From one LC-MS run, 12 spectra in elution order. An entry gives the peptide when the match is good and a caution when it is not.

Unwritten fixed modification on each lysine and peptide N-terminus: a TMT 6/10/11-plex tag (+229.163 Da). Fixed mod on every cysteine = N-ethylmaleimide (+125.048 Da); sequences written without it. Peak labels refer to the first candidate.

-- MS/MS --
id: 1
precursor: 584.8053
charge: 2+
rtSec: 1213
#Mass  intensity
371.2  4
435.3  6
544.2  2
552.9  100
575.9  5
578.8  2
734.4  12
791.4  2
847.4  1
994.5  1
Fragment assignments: 435.3 y(3) +IM[+15.9949]R | 734.4 b(4) | 847.4 b(5) +I | 994.5 b(6) +M[+15.9949] | 575.9 precursor-H2O^2
Plausible peptides:
1) NFQDIM[+15.9949]R (confidence 90%)
Backbone bonds with an ion: 3 of 6

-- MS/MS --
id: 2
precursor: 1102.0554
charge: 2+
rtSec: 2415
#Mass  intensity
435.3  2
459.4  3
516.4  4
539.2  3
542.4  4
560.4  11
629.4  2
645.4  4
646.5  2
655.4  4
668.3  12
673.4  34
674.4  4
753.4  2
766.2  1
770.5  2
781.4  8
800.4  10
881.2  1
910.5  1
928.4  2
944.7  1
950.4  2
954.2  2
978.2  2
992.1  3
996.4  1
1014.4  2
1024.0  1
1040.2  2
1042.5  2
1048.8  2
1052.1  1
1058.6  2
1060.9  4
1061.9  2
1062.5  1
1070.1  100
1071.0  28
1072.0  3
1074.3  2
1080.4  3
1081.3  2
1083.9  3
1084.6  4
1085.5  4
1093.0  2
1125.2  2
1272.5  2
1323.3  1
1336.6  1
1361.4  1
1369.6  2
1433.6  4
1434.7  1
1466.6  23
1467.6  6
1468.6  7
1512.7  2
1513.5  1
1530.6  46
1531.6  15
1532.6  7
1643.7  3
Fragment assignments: 1433.6 y(12) | 1530.6 y(13) +P | 1643.7 y(14) +L | 459.4 b(3) +GAT | 560.4 b(4) +T | 673.4 b(5) +L | 770.5 b(6) +P | 542.4 b(4)-H2O | 655.4 b(5)-H2O | 645.4 a(5) | 1093.0 precursor-H2O^2 | 674.4 b(5) isotope | 1434.7 y(12) isotope | 1531.6 y(13) isotope
Plausible peptides:
1) GATTLPPPSVM[+15.9949]MEEVNER (confidence 50%)
2) GATTLPPPSVMM[+15.9949]EEVNER (confidence 40%)
Positional isomers that this scan does not fully resolve.

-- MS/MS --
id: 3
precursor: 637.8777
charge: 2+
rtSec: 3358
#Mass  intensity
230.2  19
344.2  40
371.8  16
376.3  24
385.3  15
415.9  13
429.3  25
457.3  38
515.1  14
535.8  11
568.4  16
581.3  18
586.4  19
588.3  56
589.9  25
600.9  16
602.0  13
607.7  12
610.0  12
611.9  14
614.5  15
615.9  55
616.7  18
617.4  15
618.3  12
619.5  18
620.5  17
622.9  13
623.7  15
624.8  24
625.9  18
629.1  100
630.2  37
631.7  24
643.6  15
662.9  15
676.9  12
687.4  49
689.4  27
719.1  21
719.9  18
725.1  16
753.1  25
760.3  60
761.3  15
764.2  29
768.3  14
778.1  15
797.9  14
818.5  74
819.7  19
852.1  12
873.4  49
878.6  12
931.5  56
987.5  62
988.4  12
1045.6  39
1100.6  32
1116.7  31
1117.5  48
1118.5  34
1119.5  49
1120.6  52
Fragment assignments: 586.4 y(5) | 687.4 y(6) +T | 818.5 y(7) +M | 931.5 y(8) +L | 344.2 b(1) +N | 457.3 b(2) +L | 588.3 b(3) +M | 689.4 b(4) +T | 760.3 b(5) +A | 873.4 b(6) +L | 987.5 b(7) +N | 1100.6 b(8) +I | 429.3 a(2) | 629.1 precursor-H2O^2 | 761.3 b(5) isotope | 988.4 b(7) isotope
Plausible peptides:
1) NLMTALNIR (confidence 99%)
Backbone bonds with an ion: 8 of 8

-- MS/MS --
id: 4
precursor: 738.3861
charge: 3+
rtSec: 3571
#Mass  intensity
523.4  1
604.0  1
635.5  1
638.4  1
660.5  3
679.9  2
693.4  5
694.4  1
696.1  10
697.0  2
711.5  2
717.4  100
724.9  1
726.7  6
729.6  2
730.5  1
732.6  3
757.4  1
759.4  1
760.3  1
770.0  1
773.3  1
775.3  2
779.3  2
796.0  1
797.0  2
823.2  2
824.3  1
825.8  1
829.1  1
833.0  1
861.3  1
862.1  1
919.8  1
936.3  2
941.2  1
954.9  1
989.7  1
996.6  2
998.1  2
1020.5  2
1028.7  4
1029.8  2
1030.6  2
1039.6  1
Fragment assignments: 696.1 b(8)^2 | 1028.7 b(5)-NH3 | 732.6 precursor-H2O^3 | 1029.8 b(5)-NH3 isotope
Plausible peptides:
1) LSEKETEDLM[+15.9949]AWMR (confidence 85%)
2) LSEKETEDLMAWM[+15.9949]R (confidence 5%)
Positional isomers that this scan does not fully resolve.
Backbone bonds with an ion: 1 of 13

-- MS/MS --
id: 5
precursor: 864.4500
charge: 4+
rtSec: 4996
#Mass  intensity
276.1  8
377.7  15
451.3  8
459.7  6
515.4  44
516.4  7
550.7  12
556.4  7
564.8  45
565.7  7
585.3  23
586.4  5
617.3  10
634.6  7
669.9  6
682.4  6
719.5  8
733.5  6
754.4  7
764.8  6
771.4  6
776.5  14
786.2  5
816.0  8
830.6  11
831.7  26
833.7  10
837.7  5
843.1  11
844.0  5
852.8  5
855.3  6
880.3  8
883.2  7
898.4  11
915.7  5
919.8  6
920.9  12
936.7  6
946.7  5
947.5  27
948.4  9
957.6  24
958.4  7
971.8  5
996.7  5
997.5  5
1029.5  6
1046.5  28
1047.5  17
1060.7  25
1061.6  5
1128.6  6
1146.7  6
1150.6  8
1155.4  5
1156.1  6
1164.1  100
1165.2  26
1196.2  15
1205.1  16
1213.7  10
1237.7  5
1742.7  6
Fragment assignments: 276.1 y(2) +TR | 585.3 y(5) +PPD | 1046.5 y(9) | 1164.1 y(20)^2 | 1213.7 y(21)^2 +V | 617.3 b(5) | 754.4 b(6) +H | 377.7 b(6)^2 | 451.3 b(7)^2 +F | 515.4 b(8)^2 +Q | 1128.6 b(9) +V | 564.8 b(9)^2 | 669.9 b(11)^2 +PI | 719.5 b(12)^2 +V | 833.7 b(14)^2 +NN | 947.5 b(16)^2 +VE | 957.6 b(24)^3 | 1060.7 b(27)^3 +PPD | 1146.7 b(19)-H2O^2 | 1196.2 b(20)-H2O^2 | 776.5 b(13)^2 or y(20)^3 | 586.4 y(5) isotope | 1047.5 y(9) isotope
Plausible peptides:
1) AGMGAHFQVPIVNNVEWETVPNHLPPDTR (confidence 99%)
Backbone bonds with an ion: 12 of 28

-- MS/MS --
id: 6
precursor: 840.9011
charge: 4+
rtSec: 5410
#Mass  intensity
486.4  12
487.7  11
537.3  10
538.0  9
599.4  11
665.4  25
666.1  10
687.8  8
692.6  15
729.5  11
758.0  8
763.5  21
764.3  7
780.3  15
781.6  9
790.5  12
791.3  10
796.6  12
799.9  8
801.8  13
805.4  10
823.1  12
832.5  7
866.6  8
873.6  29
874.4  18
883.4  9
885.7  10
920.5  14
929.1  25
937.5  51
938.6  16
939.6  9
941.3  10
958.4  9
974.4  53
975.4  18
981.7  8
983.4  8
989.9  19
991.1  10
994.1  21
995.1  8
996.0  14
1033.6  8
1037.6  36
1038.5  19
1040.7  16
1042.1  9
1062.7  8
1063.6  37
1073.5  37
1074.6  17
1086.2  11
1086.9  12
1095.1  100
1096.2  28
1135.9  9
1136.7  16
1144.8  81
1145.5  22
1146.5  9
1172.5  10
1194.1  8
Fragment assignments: 780.3 y(12)^2 | 873.6 y(13)^2 +W | 937.5 y(14)^2 +Q | 994.1 y(15)^2 +L | 1037.6 y(16)^2 +S | 1095.1 y(17)^2 +D | 1144.8 y(18)^2 +V | 1194.1 y(19)^2 +V | 486.4 b(2) +QQ | 599.4 b(3) +L | 974.4 b(6) +EDM | 1073.5 b(7) +V | 1172.5 b(8) +V | 687.8 b(10)^2 +DS | 975.4 b(6) isotope | 1074.6 b(7) isotope
Plausible peptides:
1) QQLEDMVVDSLQWDDHREETEELMR (confidence 99%)
Backbone bonds with an ion: 10 of 24

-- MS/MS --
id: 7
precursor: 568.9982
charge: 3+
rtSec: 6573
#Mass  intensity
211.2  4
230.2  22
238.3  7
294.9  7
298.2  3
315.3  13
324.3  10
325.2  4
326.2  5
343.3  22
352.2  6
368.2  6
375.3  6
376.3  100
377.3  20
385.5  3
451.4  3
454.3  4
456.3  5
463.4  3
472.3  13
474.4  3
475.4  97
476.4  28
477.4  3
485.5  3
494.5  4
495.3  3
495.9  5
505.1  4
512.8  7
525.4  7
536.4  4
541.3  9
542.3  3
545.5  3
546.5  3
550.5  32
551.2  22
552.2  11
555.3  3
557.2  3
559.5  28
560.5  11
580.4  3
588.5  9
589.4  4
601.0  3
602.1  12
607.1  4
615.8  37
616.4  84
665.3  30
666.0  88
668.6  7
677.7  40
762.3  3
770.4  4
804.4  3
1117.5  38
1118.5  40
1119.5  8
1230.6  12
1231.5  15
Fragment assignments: 376.3 y(1) +K | 475.4 y(2) +V | 238.3 y(2)^2 | 588.5 y(3) +L | 1117.5 b(7) | 559.5 b(7)^2 | 1230.6 b(8) +L | 665.3 b(9)^2 +V | 615.8 b(8)^2 or y(8)^2 | 377.3 y(1) isotope
Plausible peptides:
1) MDLRDQELVK (confidence 98%)
Backbone bonds with an ion: 3 of 9

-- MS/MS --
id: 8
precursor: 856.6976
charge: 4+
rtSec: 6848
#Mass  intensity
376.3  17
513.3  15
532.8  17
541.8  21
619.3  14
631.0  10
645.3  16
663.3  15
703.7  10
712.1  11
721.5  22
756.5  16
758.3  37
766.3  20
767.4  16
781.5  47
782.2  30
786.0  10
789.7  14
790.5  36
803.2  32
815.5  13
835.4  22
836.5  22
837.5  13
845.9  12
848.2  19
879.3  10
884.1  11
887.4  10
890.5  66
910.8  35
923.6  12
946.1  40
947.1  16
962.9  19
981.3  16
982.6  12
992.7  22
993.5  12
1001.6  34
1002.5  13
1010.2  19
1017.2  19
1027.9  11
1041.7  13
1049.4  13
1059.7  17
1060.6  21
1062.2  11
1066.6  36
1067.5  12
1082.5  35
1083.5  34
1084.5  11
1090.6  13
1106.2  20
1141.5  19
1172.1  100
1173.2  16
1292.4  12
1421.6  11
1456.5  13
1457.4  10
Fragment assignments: 376.3 y(1) +K | 513.3 y(2) +H | 721.5 y(10)^2 | 910.8 y(13)^2 +LQH | 946.1 y(14)^2 +A | 1010.2 y(15)^2 +Q | 1066.6 y(16)^2 +L | 1172.1 y(18)^2 +PI | 781.5 y(18)^3 | 619.3 b(3) +QNF | 766.3 b(4) +F | 981.3 b(6) +SQ | 1082.5 b(7) +T | 803.2 b(12)^2 | 923.6 b(14)^2 +LQ | 1041.7 b(16)^2 +HV | 1141.5 b(18)^2 +QA | 1456.5 b(23)^2 | 835.4 b(5)-H2O
Plausible peptides:
1) QNFFSQTPILQALQHVQASCDEAHK (confidence 99%)
Backbone bonds with an ion: 14 of 24

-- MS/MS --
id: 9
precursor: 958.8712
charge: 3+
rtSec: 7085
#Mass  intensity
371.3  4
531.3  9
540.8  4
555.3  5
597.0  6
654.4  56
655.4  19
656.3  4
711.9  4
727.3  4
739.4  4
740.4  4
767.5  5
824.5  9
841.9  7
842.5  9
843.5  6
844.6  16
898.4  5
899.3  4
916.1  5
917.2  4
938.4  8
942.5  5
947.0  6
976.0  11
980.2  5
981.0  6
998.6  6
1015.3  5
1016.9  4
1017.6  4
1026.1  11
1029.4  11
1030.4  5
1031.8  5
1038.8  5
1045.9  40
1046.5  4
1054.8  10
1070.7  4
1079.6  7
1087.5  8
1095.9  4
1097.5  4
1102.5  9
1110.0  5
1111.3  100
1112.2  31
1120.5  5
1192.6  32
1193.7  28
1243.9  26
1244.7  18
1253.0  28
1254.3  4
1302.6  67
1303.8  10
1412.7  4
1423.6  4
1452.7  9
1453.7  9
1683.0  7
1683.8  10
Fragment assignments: 371.3 y(3) +VPR | 654.4 y(6) +PSV | 767.5 y(7) +L | 824.5 y(8) +G | 711.9 y(14)^2 | 1683.0 y(16) +PY | 841.9 y(16)^2 | 898.4 y(17)^2 +L | 555.3 b(3) +VPE | 739.4 b(5) +PS | 1079.6 b(9) | 1192.6 b(10) +L | 1452.7 b(12) +PY | 1026.1 b(18)^2 | 1054.8 b(19)^2 +G | 1111.3 b(20)^2 +L | 1253.0 b(23)^2 +PSV | 1302.6 b(24)^2 +V | 1045.9 b(19)-H2O^2 | 1243.9 b(23)-H2O^2 | 1102.5 b(20)-H2O^2 or b(20)-NH3^2 | 655.4 y(6) isotope | 1193.7 b(10) isotope | 1453.7 b(12) isotope
Plausible peptides:
1) VPEPSPATALPYPSLEATGLPSVVPR (confidence 90%)
Backbone bonds with an ion: 10 of 25

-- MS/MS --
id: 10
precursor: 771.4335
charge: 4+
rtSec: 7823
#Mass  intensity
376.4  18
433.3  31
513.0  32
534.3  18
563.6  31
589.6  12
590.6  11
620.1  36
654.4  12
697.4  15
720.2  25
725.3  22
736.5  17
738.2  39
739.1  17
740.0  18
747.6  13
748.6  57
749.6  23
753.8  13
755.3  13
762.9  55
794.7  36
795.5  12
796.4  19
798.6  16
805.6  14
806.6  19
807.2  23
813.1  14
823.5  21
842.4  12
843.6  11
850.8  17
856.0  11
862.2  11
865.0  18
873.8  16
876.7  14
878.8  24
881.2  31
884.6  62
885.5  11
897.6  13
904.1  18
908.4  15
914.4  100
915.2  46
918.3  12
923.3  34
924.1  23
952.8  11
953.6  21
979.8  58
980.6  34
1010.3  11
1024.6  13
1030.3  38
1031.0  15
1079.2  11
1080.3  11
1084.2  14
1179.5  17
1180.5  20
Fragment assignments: 376.4 y(1) +K | 433.3 y(2) +G | 534.3 y(3) +T | 697.4 y(4) +Y | 1024.6 y(7) +PTE | 513.0 y(7)^2 | 563.6 y(8)^2 +T | 620.1 y(9)^2 +I | 748.6 y(12)^2 +GTV | 904.1 y(15)^2 +VVL | 952.8 y(16)^2 +P | 1179.5 b(8) | 794.7 b(12)^2 | 873.8 b(14)^2 +GT | 923.3 b(15)^2 +V | 979.8 b(16)^2 +I | 1030.3 b(17)^2 +T
Plausible peptides:
1) SQVTEYLEPVVLGTVITPTEYTGK (confidence 90%)
Backbone bonds with an ion: 11 of 23

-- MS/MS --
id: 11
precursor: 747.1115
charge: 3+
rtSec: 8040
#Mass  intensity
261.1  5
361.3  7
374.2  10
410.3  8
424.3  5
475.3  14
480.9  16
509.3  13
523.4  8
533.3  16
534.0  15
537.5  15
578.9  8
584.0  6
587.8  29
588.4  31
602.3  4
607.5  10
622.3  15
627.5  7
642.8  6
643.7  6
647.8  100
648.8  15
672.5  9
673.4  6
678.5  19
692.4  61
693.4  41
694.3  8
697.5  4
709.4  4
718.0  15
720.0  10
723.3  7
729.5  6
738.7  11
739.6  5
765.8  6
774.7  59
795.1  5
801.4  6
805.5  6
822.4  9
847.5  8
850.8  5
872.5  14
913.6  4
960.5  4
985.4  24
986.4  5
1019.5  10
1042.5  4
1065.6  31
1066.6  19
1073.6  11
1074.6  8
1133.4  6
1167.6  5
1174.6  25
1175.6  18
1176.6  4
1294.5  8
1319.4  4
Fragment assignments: 692.4 y(6) | 805.5 y(7) +L | 1065.6 y(9) +PY | 533.3 y(9)^2 | 584.0 y(10)^2 +T | 913.6 y(16)^2 | 847.5 b(6) | 960.5 b(7) +L | 480.9 b(7)^2 | 1073.6 b(8) +L | 537.5 b(8)^2 | 1174.6 b(9) +T | 587.8 b(9)^2 | 718.0 b(11)^2 +PY | 774.7 b(12)^2 +L | 578.9 b(9)-H2O^2 | 627.5 b(10)-H2O^2 | 672.5 a(5) | 1066.6 y(9) isotope | 1074.6 b(8) isotope | 1175.6 b(9) isotope
Plausible peptides:
1) ALSQAM[+15.9949]LLTPYLPPPLLR (confidence 90%)
Backbone bonds with an ion: 7 of 17

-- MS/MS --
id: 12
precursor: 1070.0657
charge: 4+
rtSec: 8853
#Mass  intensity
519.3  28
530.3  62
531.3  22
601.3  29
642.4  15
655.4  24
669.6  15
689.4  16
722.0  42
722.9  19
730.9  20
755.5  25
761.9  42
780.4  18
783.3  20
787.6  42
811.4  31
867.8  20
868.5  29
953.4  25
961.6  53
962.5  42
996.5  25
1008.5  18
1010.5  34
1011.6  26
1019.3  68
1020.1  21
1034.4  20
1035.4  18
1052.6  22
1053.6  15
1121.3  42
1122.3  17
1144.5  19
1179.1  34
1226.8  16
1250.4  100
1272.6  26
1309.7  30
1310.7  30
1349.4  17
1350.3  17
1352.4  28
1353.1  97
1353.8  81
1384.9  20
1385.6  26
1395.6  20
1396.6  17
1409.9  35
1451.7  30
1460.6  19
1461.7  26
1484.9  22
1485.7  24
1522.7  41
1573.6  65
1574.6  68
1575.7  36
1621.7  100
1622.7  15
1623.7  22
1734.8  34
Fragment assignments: 530.3 y(3) +PGK | 601.3 y(4) +A | 1010.5 y(8) | 1309.7 y(11) +PTT | 655.4 y(11)^2 | 755.5 y(13)^2 +EA | 961.6 y(17)^2 | 1019.3 y(18)^2 +D | 1353.1 y(24)^2 | 1034.4 b(7) | 1460.6 b(11) | 730.9 b(11)^2 | 1121.3 b(18)^2 | 1349.4 b(22)^2 | 1384.9 b(23)^2 +A | 1484.9 b(25)^2 +EA | 1573.6 b(12) or y(28)^2 | 531.3 y(3) isotope | 1011.6 y(8) isotope | 1310.7 y(11) isotope
Plausible peptides:
1) FCSGDLGPESILPDTQLLDPMLAEAPTTPLAQAPGK (confidence 90%)
Backbone bonds with an ion: 11 of 35

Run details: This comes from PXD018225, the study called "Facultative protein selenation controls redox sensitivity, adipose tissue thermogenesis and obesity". Sample species: Mus musculus. Protein digestion was performed with trypsin. Tandem mass spectra were obtained on LTQ Orbitrap Velos by means of CID fragmentation. Fragment masses are of low resolution, good to about 0.5 m/z.